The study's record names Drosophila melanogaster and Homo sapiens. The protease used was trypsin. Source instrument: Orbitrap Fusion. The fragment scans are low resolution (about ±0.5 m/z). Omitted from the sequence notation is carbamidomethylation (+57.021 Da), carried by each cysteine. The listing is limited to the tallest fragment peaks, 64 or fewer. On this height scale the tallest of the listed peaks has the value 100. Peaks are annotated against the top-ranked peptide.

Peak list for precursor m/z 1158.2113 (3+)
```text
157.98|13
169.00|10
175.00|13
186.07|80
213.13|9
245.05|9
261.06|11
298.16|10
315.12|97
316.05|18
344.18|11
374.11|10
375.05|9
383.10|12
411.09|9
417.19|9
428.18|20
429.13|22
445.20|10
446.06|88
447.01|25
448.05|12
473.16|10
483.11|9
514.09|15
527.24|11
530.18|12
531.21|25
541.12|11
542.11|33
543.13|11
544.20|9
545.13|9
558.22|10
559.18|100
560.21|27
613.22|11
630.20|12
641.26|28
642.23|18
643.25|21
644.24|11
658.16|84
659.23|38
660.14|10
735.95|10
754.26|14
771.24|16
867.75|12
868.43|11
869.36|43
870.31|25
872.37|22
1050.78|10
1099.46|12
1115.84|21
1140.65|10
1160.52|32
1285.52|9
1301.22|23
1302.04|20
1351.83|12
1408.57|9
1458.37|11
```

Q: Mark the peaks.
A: y1 175.00; y4 530.18; y5 643.25; y7 869.36; y9 1099.46; y11 1285.52; y13++ 735.95; y22++ 1301.22; y22+++ 867.75; y23++ 1351.83; y24++ 1408.57; b2 186.07; b3 315.12; b4 446.06; b5 559.18; b6 658.16; b7 771.24; b8 872.37; b2-NH3 169.00; b5-H2O 541.12; b5-NH3 542.11; b6-NH3 641.26; a6 630.20; a2 or y1-NH3 157.98; b7-NH3 or y6-H2O 754.26; b4 isotope 447.01; b5-NH3 isotope 543.13; b5 isotope 560.21; y5 isotope 644.24; b6 isotope 659.23; y7 isotope 870.31

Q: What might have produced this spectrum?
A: NAEMLVITPCDEENEKEGKGETEPEIVQQR, firm, 99%

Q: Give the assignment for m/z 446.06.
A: At m/z 446.06 the ion is b4, which denotes the first 4 residues (NAEM), charge 1+.

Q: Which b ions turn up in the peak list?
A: b2, b3, b4, b5, b6, b7 and b8.

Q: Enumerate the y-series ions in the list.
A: y1, y4, y5, y7, y9, y11, y13, y22, y23 and y24.